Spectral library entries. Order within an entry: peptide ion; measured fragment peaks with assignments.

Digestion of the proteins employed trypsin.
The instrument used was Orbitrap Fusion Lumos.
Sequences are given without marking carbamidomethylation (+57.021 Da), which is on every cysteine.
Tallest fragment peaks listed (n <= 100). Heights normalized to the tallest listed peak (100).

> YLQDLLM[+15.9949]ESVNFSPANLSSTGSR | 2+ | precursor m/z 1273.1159
101.07 5 imm Q
119.88 2
120.96 2
136.08 10 imm Y
175.12 9 y_1+
180.10 4
181.06 2
185.09 3 internal SP
212.98 2
227.07 3
227.17 3
229.12 5 internal DL
242.15 4 internal LQ
244.09 14 internal QD
249.16 17 a_2+
261.12 5 internal LM[+15.9949]
262.15 5 y_2+
277.08 9 internal M[+15.9949]E
277.16 11 b_2+
283.14 4 internal PAN
319.17 8 y_3+
327.08 3
340.15 3
342.20 11 internal DLL
357.18 22 internal LQD
364.12 4 internal M[+15.9949]ES
392.18 8
405.22 5 b_3+
420.22 7 y_4+
425.24 3
442.27 3
453.23 7
470.26 11 internal LQDL
473.27 4
475.22 4
489.23 4
502.23 4 b_4-H2O+
503.21 4 b_4-NH3+
505.27 8
507.25 13 y_5+
520.24 29 b_4+
583.34 4
588.30 6
594.28 32 y_6+
598.30 3
600.27 5
605.33 8 a_5+
615.32 4 b_5-H2O+
633.32 10 b_5+
707.37 16 y_7+
746.41 7 b_6+
804.38 4 y_8-NH3+
821.41 10 y_8+
830.44 5
891.38 4
893.46 6
972.48 7 y_10-NH3+
989.50 100 y_10+
1023.50 3
1076.53 70 y_11+
1201.63 8
1223.60 39 y_12+
1225.62 4
1320.62 12 y_13-NH3+
1337.64 71 y_13+
1419.66 4
1436.71 20 y_14+
1523.75 23 y_15+
1524.72 13
1635.79 6
1652.77 10
1735.80 14
1849.90 5
1959.52 4
Confidence in the match: confident

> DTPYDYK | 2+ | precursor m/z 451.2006
105.07 3
110.07 1
112.09 2
115.09 2
116.07 2
120.08 1
126.05 4
129.07 2
129.10 6 y_1-H2O+
130.09 3 y_1-NH3+
130.10 1
133.10 2
136.08 12 imm Y
144.07 18
147.11 8 y_1+
156.11 2
157.11 2
158.09 9
171.08 3
175.12 100
181.10 1
189.09 19 a_2+
217.08 6 b_2+
224.10 1
233.13 5
249.16 37
251.10 1
253.16 1
259.11 2
260.12 6
271.18 17
277.15 20
288.20 4
292.16 2 y_2-H2O+
302.15 2
310.18 21 y_2+
321.15 2
344.22 1
373.17 2
376.15 22 internal PYD
409.24 2
415.24 2
416.23 19
417.21 1
425.20 7 y_3+
433.26 3
434.24 27
511.22 5
539.22 2
557.22 1
588.27 12 y_4+
685.32 31 y_5+
Confidence in the match: confident